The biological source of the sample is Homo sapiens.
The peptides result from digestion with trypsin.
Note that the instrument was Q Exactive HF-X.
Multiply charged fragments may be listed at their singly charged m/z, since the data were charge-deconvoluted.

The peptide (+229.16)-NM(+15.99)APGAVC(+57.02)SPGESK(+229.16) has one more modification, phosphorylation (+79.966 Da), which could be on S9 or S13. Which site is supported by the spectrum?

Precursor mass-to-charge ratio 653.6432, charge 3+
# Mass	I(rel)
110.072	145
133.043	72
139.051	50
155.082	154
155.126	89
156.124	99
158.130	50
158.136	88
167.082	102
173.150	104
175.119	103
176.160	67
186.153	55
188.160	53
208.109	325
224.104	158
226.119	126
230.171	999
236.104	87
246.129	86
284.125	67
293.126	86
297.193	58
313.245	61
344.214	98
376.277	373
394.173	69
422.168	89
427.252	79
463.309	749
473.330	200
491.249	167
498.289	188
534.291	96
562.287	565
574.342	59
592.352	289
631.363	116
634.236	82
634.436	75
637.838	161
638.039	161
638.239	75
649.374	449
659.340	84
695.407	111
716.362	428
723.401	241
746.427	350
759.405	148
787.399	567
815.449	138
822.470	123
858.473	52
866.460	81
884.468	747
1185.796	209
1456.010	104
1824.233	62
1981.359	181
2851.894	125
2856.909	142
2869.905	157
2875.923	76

Compatible with y2 at 463.309, y4 at 649.374 and y5 at 746.427: S9. Not compatible: S13. The modification lies on S9, hence (+229.16)-NM(+15.99)APGAVC(+57.02)S(+79.97)PGESK(+229.16).

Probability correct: 0.99
Annotated peaks:
m/z 133.043: immonium C(cam)
m/z 226.119: APG internal
m/z 230.171: tag ion
m/z 284.125: PGE internal
m/z 344.214: b1
m/z 376.277: y1
m/z 427.252: b2-CH4SO
m/z 463.309: y2
m/z 491.249: b2
m/z 498.289: b3-CH4SO
m/z 534.291: a3
m/z 562.287: b3
m/z 574.342: y3-H2O
m/z 592.352: y3
m/z 631.363: y4-H2O
m/z 649.374: y4
m/z 659.340: b4
m/z 716.362: b5
m/z 723.401: b6-CH4SO
m/z 746.427: y5
m/z 759.405: a6
m/z 787.399: b6
m/z 815.449: y6-H3PO4
m/z 822.470: b7-CH4SO